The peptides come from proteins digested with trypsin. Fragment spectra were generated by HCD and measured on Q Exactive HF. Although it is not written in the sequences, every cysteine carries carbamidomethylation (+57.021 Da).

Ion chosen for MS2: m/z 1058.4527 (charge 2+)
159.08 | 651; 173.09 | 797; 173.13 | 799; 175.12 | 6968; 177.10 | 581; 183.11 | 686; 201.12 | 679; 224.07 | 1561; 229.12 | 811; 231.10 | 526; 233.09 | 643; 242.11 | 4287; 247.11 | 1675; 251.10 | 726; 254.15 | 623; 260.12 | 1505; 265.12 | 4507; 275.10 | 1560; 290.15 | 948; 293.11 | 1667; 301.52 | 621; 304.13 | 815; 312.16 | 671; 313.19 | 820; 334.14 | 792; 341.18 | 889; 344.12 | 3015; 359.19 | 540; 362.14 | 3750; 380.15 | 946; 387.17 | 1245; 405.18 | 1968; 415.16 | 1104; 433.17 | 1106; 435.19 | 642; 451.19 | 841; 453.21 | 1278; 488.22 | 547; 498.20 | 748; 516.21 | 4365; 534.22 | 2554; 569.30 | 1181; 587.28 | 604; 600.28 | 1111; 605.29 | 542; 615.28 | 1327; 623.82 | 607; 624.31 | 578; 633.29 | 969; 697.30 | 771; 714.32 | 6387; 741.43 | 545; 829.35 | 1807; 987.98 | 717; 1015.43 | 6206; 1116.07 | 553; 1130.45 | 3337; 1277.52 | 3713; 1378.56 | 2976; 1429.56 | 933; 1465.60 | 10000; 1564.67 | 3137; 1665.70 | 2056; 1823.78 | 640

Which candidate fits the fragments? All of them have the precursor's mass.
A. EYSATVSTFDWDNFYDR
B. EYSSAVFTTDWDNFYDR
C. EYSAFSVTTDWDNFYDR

Answer: A, EYSATVSTFDWDNFYDR.

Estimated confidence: 0.99
Peak annotations: 1465.60 y11, 175.12 y1, 714.32 y5, 1015.43 y7, 265.12 a2, 242.11 internal-SAT-H2O, 362.14 b3-H2O, 1277.52 y9, 1130.45 y8, 1564.67 y12, 1378.56 y10, 534.22 b5-H2O, 1665.70 y13, 829.35 y6, 293.11 b2, 275.10 b2-H2O, 260.12 internal-SAT, 453.21 y3, 600.28 y4, 433.17 b4-H2O, 633.29 b6-H2O, 290.15 y2, 380.15 b3, 451.19 b4, 173.13 internal-TV-CO, 173.09 internal-AT, 697.30 y5-NH3, 251.10 internal-YS, 183.11 internal-TV-H2O, 201.12 internal-TV, 159.08 internal-SA, 233.09 internal-YS-H2O, 435.19 y3-H2O, 1823.78 y15, 359.19 internal-SATV